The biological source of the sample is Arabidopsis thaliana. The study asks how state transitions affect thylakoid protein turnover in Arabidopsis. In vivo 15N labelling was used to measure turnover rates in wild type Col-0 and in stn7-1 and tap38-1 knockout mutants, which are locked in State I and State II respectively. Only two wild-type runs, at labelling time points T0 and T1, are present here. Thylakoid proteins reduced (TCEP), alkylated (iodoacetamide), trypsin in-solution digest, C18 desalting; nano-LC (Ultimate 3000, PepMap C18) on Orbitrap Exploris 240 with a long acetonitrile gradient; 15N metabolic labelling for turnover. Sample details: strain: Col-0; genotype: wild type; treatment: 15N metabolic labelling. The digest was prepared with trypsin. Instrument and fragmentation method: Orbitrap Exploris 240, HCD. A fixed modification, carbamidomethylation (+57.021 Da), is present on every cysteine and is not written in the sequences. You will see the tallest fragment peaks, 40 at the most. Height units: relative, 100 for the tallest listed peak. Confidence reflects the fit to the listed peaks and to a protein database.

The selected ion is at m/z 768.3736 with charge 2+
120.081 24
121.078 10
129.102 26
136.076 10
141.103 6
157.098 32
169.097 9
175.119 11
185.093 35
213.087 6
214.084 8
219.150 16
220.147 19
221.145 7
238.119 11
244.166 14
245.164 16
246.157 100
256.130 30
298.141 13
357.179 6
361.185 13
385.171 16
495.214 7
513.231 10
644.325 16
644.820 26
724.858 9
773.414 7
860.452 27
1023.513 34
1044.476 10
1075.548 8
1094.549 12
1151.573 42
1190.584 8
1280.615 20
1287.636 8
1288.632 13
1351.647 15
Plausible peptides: {"SPAEGAYSEGLLN[Deamidated]AR": "99%"}
Formula: C65H102N18O25 | Theoretical neutral mass: 1534.7264 Da | Mass error: +4.1 ppm | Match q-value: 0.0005 | Measured neutral mass: 1534.733 Da | Stretches of unproven order: E9-L12
Annotation:
136.076	imm Y
141.103	int(PA-CO)
157.098	a_2+
169.097	int(PA)
175.119	y_1+
185.093	b_2+
238.119	b_3-H2O+
246.157	y_2+
256.130	b_3+
298.141	int(PAE)
357.179	a_4+
361.185	y_3+
385.171	b_4+
513.231	b_6+
724.858	y_14++
773.414	y_7+
860.452	y_8+
1023.513	y_9+
1094.549	y_10+
1151.573	y_11+
1280.615	y_12+
1351.647	y_13+